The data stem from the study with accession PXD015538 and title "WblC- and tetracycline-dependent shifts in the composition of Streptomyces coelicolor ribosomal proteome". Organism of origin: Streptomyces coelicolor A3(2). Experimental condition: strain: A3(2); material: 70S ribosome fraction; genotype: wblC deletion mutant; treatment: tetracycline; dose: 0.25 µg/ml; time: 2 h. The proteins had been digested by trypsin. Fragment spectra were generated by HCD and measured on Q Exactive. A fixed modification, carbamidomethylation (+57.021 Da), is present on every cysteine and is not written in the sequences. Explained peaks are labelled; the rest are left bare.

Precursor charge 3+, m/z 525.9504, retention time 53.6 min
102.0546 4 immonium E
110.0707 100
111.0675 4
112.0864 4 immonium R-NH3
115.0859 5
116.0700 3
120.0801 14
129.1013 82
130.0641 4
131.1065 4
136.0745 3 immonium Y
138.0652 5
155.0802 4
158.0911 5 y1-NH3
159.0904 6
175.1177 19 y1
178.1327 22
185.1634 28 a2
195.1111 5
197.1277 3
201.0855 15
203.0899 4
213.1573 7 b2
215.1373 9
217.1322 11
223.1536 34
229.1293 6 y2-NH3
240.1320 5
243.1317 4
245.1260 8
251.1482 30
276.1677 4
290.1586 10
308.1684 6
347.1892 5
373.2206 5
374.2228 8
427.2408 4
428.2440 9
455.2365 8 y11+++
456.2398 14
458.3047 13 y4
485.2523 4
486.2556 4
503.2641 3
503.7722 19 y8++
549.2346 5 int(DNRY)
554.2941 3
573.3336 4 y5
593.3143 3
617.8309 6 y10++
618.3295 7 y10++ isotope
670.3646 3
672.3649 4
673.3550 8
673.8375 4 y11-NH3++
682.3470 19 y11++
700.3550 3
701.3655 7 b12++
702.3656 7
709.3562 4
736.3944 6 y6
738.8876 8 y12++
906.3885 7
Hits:
1. VLELDNRYDVIAR (confident, 99%)
Theoretical neutral mass: 1574.8417 Da | Precursor mass error: -7.8 ppm | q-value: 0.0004 | Protein match: Small ribosomal subunit protein uS9 (rpsI, Q53875) | Location: 93-105 | Observed mass: 1574.829 Da | Stretches of unproven order: L4-D5, N6-R7, V10-A12